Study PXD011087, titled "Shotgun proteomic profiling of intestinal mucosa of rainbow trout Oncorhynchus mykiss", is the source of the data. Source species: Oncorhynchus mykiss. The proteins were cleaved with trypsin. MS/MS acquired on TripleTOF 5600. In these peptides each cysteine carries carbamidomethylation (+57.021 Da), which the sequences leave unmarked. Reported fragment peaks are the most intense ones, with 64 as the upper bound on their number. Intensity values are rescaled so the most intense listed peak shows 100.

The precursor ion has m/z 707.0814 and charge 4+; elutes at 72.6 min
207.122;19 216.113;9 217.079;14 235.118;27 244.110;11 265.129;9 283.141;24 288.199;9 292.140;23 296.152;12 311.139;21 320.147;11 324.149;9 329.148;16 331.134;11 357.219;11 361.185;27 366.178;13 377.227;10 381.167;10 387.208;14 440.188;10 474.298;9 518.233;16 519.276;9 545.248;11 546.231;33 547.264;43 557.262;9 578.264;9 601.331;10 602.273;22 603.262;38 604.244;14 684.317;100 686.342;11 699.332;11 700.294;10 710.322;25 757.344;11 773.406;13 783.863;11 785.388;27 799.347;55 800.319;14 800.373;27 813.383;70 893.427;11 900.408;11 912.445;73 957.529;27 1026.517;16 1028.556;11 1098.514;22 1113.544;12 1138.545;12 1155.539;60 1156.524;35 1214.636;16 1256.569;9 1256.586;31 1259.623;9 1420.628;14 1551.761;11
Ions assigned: 361.185 is y3 +GER, 547.264 is y4 +W, 684.317 is y5 +H, 799.347 is y6 +D, 912.445 is y7 +L, 1098.514 is y8 +W, 1155.539 is y9 +G, 578.264 is y9^2+, 1256.586 is y10 +T, 710.322 is y11^2+ +Y, 783.863 is y12^2+ +F, 329.148 is b3 +QAE, 1259.623 is b12, 265.129 is y4-18^2+, 311.139 is b3-18, 545.248 is b5-18, 546.231 is b5-17, 602.273 is b6-18, 603.262 is b6-17, 699.332 is b7-18, 700.294 is b7-17, 813.383 is b8-17, 1026.517 is b10-17, 1113.544 is b11-17, 557.262 is b11-17^2+, 216.113 is int. GW-28, 235.118 is int. PH, 244.110 is int. GW, 292.140 is int. PHG, 296.152 is int. HW-28, 324.149 is int. HW, 366.178 is int. LDH, 381.167 is int. HWG
Sequences that fit:
1) QAEPHGPLVNSEFYTGWLDHWGER (0.90)
Mods: none; Molecular formula: C129H177N35O38; Monoisotopic mass: 2824.2994 Da; Bonds covered: 11 of 23; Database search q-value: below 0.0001; Order not fixed by the main ion series: Q1-E3, P4-E12, G22-R24